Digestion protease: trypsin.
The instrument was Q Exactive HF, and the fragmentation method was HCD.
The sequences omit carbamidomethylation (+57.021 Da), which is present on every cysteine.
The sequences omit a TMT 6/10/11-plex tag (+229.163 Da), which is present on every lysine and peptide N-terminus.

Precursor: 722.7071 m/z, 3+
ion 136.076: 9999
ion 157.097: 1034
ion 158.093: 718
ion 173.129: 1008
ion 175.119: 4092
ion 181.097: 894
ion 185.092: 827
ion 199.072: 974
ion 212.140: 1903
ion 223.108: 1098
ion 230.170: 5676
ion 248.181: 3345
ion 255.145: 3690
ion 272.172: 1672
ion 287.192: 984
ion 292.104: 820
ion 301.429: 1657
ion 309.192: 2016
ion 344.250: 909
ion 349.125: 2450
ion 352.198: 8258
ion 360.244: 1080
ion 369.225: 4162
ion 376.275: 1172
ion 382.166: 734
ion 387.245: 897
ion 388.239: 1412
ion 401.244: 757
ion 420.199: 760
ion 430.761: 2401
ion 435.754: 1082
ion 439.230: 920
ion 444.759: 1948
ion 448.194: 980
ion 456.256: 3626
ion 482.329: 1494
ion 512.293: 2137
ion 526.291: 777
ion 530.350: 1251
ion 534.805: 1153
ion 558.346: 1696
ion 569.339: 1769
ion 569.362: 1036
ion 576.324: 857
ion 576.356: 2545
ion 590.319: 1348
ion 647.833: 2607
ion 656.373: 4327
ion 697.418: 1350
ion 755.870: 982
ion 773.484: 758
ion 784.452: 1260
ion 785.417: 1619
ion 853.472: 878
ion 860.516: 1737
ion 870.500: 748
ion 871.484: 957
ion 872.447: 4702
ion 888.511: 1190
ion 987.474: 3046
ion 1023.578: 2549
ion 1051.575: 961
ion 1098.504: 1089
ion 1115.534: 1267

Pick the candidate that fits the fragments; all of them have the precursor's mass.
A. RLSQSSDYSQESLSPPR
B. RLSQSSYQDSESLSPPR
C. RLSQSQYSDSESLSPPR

Final answer: B, RLSQSSYQDSESLSPPR.

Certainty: confident
Identified fragments: 136.076 [immonium Y] | 157.097 [int. SP-CO] | 158.093 [y_1-NH3] | 175.119 [y_1] | 185.092 [int. SP] | 230.170 [intact tag] | 255.145 [y_2-NH3] | 272.172 [y_2] | 352.198 [y_3-NH3] | 369.225 [y_3] | 401.244 [b_5 2+] | 435.754 [b_6-H2O 2+] | 439.230 [y_4-NH3] | 444.759 [b_6 2+] | 456.256 [y_4] | 482.329 [b_2-NH3] | 526.291 [b_7 2+] | 569.339 [y_5] | 569.362 [b_3-NH3] | 590.319 [b_8 2+] | 647.833 [b_9 2+] | 656.373 [y_6] | 697.418 [b_4-NH3] | 755.870 [b_11 2+] | 784.452 [b_5-NH3] | 785.417 [y_7] | 860.516 [a_6] | 870.500 [b_6-H2O] | 871.484 [b_6-NH3] | 872.447 [y_8] | 888.511 [b_6] | 987.474 [y_9] | 1023.578 [a_7] | 1051.575 [b_7] | 1098.504 [y_10-NH3] | 1115.534 [y_10]